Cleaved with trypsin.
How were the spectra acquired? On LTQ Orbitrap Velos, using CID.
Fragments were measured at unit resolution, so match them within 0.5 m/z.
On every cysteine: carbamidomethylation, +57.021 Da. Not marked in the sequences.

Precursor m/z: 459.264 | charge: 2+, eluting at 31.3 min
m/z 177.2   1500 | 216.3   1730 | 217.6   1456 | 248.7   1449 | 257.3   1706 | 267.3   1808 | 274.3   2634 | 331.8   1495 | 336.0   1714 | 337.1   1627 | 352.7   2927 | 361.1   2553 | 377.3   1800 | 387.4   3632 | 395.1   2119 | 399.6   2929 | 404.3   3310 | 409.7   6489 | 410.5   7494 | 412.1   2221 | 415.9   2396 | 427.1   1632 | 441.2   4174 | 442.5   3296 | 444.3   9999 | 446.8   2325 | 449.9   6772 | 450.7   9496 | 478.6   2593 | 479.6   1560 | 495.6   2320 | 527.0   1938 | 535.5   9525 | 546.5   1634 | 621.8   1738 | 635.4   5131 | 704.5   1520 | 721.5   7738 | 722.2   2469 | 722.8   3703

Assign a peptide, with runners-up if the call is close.
- VPSVGGFVR, 0.98

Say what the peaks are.
274.3: y2 +VR | 478.6: y4 +GF | 535.5: y5 +G | 721.5: y7 +SV | 409.7: y8++ +P | 257.3: y2-NH3 | 704.5: y7-NH3 | 450.7: precursor-H2O++

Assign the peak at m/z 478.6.
Assignment for m/z 478.6: y4, i.e. the last 4 residues (GFVR), charge 1+.

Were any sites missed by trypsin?
Zero missed sites.

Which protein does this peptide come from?
WSC domain-containing protein (BN1723_006962, A0A0G4NIK1), residues 503 to 511 (not unique: other genes encoding it, 2).

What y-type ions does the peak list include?
y2, y4, y5, y7 and y8.